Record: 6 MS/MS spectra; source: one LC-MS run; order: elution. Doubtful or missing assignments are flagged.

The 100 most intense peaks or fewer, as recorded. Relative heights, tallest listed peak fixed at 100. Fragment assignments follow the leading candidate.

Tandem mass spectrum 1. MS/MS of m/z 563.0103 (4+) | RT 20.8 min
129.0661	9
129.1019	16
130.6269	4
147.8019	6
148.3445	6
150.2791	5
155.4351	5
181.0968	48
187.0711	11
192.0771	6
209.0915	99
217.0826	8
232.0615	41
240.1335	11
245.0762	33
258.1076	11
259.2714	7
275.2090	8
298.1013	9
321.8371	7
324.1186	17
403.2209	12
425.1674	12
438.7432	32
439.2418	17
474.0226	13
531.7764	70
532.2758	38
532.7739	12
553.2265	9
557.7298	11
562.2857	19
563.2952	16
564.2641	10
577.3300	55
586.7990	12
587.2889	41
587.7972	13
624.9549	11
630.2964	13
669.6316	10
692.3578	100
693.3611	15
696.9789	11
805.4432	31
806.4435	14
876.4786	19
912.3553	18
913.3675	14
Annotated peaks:
m/z 275.2090: y(2)
m/z 577.3300: y(5)
m/z 692.3578: y(6)
m/z 805.4432: y(7)
m/z 403.2209: y(7)(2+)
m/z 876.4786: y(8)
m/z 438.7432: y(8)(2+)
m/z 531.7764: y(10)(2+)
m/z 129.1019: y(1)-H2O
m/z 586.7990: y(11)-H2O(2+)
m/z 587.2889: y(11)-NH3(2+)
m/z 209.0915: b(2)-H2O
m/z 324.1186: b(3)-H2O
m/z 912.3553: b(8)-H2O
m/z 187.0711: int. GE
m/z 217.0826: int. DE-CO
m/z 245.0762: int. DE
m/z 258.1076: int. GEA
m/z 439.2418: y(8)(2+) iso1
m/z 532.2758: y(10)(2+) iso1
m/z 532.7739: y(10)(2+) iso2
m/z 693.3611: y(6) iso1
m/z 806.4435: y(7) iso1
Proposed sequence: EPDEEKSDQQGEALDSSQKK picked at isotope +1 - 90%
Elemental formula: C90H146N26O41; Bonds covered: 6 of 19; From protein: Leucine-rich repeat flightless-interacting protein 1 (LRRFIP1, Q32MZ4)

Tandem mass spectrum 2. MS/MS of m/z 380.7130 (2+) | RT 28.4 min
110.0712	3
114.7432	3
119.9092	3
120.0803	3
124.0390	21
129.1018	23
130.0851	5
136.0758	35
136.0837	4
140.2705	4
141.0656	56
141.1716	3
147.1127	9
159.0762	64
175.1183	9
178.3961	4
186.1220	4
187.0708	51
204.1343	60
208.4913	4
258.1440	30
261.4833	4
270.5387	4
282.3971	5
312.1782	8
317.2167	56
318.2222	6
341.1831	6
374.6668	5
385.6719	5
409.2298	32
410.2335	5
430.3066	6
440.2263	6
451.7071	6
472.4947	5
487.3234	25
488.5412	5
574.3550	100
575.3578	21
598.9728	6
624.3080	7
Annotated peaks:
m/z 147.1127: y(1)
m/z 204.1343: y(2)
m/z 317.2167: y(3)
m/z 430.3066: y(4)
m/z 487.3234: y(5)
m/z 574.3550: y(6)
m/z 187.0708: b(2)
m/z 129.1018: y(1)-H2O
m/z 130.0851: y(1)-NH3
m/z 186.1220: y(2)-H2O
m/z 159.0762: a(2)
m/z 258.1440: int. SGI
m/z 318.2222: y(3) iso1
m/z 575.3578: y(6) iso1
Proposed sequence: GESGILGK - 99%
Elemental formula: C32H57N9O12; Bonds covered: 6 of 7; From protein: U4/U6 small nuclear ribonucleoprotein Prp4 (PRPF4, O43172)

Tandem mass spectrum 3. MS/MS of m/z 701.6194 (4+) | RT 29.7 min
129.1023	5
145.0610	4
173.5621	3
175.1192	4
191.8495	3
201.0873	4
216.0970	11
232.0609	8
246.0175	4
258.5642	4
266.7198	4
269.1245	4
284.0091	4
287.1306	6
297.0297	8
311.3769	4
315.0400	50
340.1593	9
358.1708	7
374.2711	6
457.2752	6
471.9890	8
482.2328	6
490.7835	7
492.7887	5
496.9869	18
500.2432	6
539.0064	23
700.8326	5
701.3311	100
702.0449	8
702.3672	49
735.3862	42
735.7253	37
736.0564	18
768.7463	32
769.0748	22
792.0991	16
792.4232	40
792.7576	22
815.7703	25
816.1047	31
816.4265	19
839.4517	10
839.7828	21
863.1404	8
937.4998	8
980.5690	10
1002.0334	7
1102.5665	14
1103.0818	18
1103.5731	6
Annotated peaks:
m/z 175.1192: y(1)
m/z 980.5690: y(8)
m/z 490.7835: y(8)(2+)
m/z 1102.5665: y(20)(2+)
m/z 735.3862: y(20)(3+)
m/z 792.0991: y(22)(3+)
m/z 815.7703: y(23)(3+)
m/z 839.4517: y(24)(3+)
m/z 863.1404: y(25)(3+)
m/z 145.0610: b(2)
m/z 216.0970: b(3)
m/z 287.1306: b(4)
m/z 358.1708: b(5)
m/z 500.2432: b(7)
m/z 269.1245: b(4)-H2O
m/z 340.1593: b(5)-H2O
m/z 482.2328: b(7)-H2O
m/z 735.7253: y(20)(3+) iso1
m/z 736.0564: y(20)(3+) iso2
m/z 816.1047: y(23)(3+) iso1
m/z 839.7828: y(24)(3+) iso1
Proposed sequence: SGAAAAAVTTETAQHAQGAKPQVQPQKR picked at isotope +1 - 35%; or SGAAAAAVTTETAQ[Deamidated]HAQGAKPQVQPQKR - 30%; or SGAAAAAVTTETAQHAQ[Deamidated]GAKPQVQPQKR - 25%
From protein: Ferrochelatase, mitochondrial (FECH, P22830)

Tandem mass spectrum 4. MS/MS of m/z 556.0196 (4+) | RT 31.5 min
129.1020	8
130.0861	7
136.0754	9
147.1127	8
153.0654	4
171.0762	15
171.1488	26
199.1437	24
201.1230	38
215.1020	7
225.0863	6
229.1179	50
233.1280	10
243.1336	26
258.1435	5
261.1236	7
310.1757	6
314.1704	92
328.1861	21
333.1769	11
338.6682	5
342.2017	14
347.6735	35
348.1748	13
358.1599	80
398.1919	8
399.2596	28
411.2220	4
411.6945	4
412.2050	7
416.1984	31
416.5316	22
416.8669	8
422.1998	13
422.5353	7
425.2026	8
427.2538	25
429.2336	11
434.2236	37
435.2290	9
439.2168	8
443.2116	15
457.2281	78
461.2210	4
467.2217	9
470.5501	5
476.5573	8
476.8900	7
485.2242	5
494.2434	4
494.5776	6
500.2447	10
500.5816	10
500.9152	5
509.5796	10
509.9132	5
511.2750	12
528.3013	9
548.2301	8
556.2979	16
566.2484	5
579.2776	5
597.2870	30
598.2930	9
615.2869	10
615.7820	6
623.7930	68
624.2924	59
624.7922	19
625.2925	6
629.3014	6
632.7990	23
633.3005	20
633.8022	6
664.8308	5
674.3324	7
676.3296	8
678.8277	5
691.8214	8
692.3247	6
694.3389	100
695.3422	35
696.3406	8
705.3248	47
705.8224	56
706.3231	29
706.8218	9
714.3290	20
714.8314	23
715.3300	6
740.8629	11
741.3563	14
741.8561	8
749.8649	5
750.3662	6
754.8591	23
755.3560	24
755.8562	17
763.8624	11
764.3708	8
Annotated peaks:
m/z 147.1127: y(1)
m/z 333.1769: y(3)
m/z 434.2236: y(4)
m/z 597.2870: y(5)
m/z 694.3389: y(6)
m/z 347.6735: y(6)(2+)
m/z 678.8277: y(11)(2+)
m/z 467.2217: y(15)(4+)
m/z 485.2242: b(4)
m/z 129.1020: y(1)-H2O
m/z 130.0861: y(1)-NH3
m/z 258.1435: y(2)-H2O
m/z 579.2776: y(5)-H2O
m/z 676.3296: y(6)-H2O
m/z 338.6682: y(6)-H2O(2+)
m/z 225.0863: b(2)-H2O
m/z 705.8224: b(11)-H2O(2+)
m/z 755.3560: b(12)-H2O(2+)
m/z 215.1020: a(2)
m/z 328.1861: a(3)
m/z 457.2281: a(4)
m/z 314.1704: int. ALE
m/z 548.2301: int. PYTGE
m/z 136.0754: immonium Y
m/z 348.1748: y(6)(2+) iso1
m/z 435.2290: y(4) iso1
m/z 598.2930: y(5) iso1
m/z 695.3422: y(6) iso1
m/z 696.3406: y(6) iso2
m/z 706.3231: b(11)-H2O(2+) iso1
m/z 706.8218: b(11)-H2O(2+) iso2
m/z 755.8562: b(12)-H2O(2+) iso1
Proposed sequence: [Acetyl]-EALEHKDREDYVPYTGEK - 90%
Elemental formula: C97H145N25O35; Bonds covered: 8 of 17; From protein: Tropomodulin-3 (TMOD3, Q9NYL9)

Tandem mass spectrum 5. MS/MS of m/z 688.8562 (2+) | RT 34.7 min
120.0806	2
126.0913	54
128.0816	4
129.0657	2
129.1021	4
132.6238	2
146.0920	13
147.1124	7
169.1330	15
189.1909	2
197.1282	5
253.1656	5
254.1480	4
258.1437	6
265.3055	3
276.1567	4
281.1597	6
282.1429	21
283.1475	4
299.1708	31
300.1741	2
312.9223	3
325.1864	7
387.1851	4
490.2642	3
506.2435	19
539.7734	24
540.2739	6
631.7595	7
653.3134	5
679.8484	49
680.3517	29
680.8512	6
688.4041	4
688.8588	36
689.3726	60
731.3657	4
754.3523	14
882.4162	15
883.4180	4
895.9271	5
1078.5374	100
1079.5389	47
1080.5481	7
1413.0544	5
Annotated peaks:
m/z 147.1124: y(1)
m/z 276.1567: y(2)
m/z 506.2435: y(4)
m/z 653.3134: y(5)
m/z 754.3523: y(6)
m/z 882.4162: y(7)
m/z 1078.5374: y(9)
m/z 539.7734: y(9)(2+)
m/z 299.1708: b(2)
m/z 129.1021: y(1)-H2O
m/z 258.1437: y(2)-H2O
m/z 387.1851: y(3)-H2O
m/z 281.1597: b(2)-H2O
m/z 282.1429: b(2)-NH3
m/z 679.8484: p-H2O(2+)
m/z 688.8588: p(2+)
m/z 169.1330: int. PV-CO
m/z 197.1282: int. PV
m/z 325.1864: int. PVQ
m/z 120.0806: immonium F
m/z 283.1475: b(2)-NH3 iso1
m/z 300.1741: b(2) iso1
m/z 540.2739: y(9)(2+) iso1
m/z 680.3517: p-H2O(2+) iso1
m/z 680.8512: p-H2O(2+) iso2
m/z 883.4180: y(7) iso1
m/z 1079.5389: y(9) iso1
m/z 1080.5481: y(9) iso2
Proposed sequence: [Acetyl]-QKPVQTFTEEK - 90%; or QK[Acetyl]PVQTFTEEK - 10%
The fragments leave the site open.
Elemental formula: C61H97N15O21; Bonds covered: 7 of 10; From protein: Tropomodulin-3 (TMOD3, Q9NYL9)

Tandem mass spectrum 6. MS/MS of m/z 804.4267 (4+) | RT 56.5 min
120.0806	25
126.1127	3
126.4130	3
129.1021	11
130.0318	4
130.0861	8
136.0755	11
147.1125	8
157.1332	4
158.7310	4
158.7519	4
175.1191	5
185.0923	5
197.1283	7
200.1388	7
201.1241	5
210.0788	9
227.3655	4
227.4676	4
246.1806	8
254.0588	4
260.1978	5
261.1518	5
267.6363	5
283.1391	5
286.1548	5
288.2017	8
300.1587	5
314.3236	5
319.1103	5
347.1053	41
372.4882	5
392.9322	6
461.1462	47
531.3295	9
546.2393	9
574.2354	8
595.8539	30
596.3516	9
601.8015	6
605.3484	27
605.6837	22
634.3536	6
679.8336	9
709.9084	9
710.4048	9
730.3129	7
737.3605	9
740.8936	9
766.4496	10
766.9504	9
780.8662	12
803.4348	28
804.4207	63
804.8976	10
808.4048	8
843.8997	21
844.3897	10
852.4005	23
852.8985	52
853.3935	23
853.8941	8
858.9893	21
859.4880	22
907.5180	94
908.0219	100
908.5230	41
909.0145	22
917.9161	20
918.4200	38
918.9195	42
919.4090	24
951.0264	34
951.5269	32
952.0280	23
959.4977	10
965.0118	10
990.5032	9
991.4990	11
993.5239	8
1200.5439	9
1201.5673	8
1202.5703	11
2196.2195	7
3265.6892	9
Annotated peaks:
m/z 175.1191: y(1)
m/z 531.3295: y(9)(2+)
m/z 595.8539: y(10)(2+)
m/z 709.9084: y(12)(2+)
m/z 766.4496: y(13)(2+)
m/z 858.9893: y(15)(2+)
m/z 907.5180: y(16)(2+)
m/z 605.3484: y(16)(3+)
m/z 951.0264: y(17)(2+)
m/z 634.3536: y(17)(3+)
m/z 300.1587: b(3)
m/z 1200.5439: b(11)
m/z 808.4048: b(8)-H2O
m/z 283.1391: int. PGQ
m/z 596.3516: y(10)(2+) iso1
m/z 605.6837: y(16)(3+) iso1
m/z 710.4048: y(12)(2+) iso1
m/z 766.9504: y(13)(2+) iso1
m/z 859.4880: y(15)(2+) iso1
m/z 908.0219: y(16)(2+) iso1
m/z 908.5230: y(16)(2+) iso2
m/z 951.5269: y(17)(2+) iso1
m/z 952.0280: y(17)(2+) iso2
Proposed sequence: IGELEVGQMENISPGQIIDEPIRPVNIPR picked at isotope +1 - 80%; or IGELEVGQMEN[Deamidated]ISPGQIIDEPIRPVNIPR - 5%
From protein: Unconventional myosin-Va (MYO5A, Q9Y4I1)

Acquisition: Sample source (organism): Homo sapiens. Cleavage enzyme: trypsin. Tandem mass spectra were obtained by HCD.